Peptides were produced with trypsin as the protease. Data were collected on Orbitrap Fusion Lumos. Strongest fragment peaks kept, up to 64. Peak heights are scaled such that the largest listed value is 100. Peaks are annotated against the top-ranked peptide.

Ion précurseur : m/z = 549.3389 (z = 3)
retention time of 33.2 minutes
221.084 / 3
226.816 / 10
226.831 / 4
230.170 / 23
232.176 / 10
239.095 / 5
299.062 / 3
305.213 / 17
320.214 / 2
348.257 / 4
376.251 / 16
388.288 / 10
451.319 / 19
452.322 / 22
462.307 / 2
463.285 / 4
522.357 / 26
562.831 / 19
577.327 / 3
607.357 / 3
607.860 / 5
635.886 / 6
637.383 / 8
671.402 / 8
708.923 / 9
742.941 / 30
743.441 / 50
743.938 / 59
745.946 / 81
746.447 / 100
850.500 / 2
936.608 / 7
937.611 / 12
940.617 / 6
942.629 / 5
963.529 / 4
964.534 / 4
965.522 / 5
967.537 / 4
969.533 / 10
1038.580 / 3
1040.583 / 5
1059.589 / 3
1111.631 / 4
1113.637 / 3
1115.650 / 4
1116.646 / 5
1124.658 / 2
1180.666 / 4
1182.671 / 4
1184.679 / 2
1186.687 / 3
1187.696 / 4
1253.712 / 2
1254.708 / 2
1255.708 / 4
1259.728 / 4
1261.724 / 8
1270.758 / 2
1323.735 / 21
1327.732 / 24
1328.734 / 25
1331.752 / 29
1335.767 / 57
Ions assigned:
  451.319 y1
  522.357 y2
  637.383 y3
  1270.758 y6
  635.886 y6²⁺
  376.251 b1
  463.285 b2
  577.327 b3
  1124.658 b5
  562.831 b5²⁺
  348.257 a1
  305.213 tag ion
Top hit: [TMTpro]-ASNK[TMTpro]DAK[TMTpro]
Estimated confidence: fairly high, 90%
Modified residues: a TMTpro tag on the N-terminus, a TMTpro tag on K4 and a TMTpro tag on K7; Elemental formula: C53[13C]21H127N13[15N]6O21; Precursor mass error: -1.9 ppm; Intensity explained: 15%; Bonds covered: 6 of 6; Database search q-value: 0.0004; Order not shown by the fragments: none